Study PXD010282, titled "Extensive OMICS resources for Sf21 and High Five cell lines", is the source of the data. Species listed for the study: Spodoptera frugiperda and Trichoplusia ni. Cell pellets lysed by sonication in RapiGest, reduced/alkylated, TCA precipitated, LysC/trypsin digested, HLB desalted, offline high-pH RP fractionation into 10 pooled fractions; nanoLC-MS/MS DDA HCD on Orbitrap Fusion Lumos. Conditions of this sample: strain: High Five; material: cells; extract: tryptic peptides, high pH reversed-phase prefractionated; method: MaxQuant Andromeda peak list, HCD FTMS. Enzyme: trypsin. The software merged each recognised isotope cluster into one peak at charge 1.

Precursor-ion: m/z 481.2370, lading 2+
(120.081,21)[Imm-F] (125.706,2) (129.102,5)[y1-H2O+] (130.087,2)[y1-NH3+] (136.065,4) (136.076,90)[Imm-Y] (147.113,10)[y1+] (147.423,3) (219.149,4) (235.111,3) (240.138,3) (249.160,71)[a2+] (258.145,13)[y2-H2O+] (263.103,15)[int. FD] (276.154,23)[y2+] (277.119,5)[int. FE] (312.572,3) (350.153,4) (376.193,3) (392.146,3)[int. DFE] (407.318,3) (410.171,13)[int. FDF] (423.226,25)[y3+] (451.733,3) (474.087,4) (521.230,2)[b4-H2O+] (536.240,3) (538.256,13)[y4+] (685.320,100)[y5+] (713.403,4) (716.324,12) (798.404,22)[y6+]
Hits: {"YIFDFEK": "99%"}
PTMs: none
Chemical formula: C48H64N8O13
Precursor error: +0.2 ppm
Bonds covered: 6 of 6
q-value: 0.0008
Measured neutral mass: 960.459 Da
Order not fixed by the main ion series: none